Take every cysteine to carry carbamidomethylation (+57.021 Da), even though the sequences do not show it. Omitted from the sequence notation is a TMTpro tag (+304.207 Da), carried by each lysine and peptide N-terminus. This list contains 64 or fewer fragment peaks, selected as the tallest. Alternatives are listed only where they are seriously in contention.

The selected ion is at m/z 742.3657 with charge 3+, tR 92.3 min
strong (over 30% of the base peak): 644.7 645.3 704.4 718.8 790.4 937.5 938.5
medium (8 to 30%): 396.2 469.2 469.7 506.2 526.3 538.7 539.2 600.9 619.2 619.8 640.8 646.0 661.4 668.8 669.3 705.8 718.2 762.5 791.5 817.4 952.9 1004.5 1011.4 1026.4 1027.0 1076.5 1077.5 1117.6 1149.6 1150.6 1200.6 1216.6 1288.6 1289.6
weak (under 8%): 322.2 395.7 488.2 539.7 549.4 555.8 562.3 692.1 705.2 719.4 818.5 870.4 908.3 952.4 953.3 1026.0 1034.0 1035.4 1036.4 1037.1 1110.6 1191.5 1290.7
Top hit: AWVEFPDPADDEQVFR
Confidence: 99%
Modified residues: only the fixed ones
Chemical formula: C96[13C]7H146N22[15N]2O31
Calculated mass: 2224.0761 Da
Bonds covered: 10 of 15
Precursor neutral mass: 2224.075 Da
Peak annotations: {"y2": 322.2, "y9^2+": 538.7, "y4": 549.4, "b2": 562.3, "y11^2+": 644.7, "b3": 661.4, "y12^2+": 718.8, "a4": 762.5, "b4": 790.4, "b4 isotope": 791.5, "y7": 908.3, "b5": 937.5, "b14^2+": 952.9, "b15^2+": 1026.4, "y9": 1076.5, "b7": 1149.6, "y10": 1191.5, "y11": 1288.6, "y11 isotope": 1289.6}

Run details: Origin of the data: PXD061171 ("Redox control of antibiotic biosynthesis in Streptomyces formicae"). The analysed material came from Streptomyces formicae. Enzyme used for proteolysis: trypsin. MS instrument: Orbitrap Eclipse | fragmentation: CID. Low-resolution MS/MS; allow 0.5 m/z on fragment masses.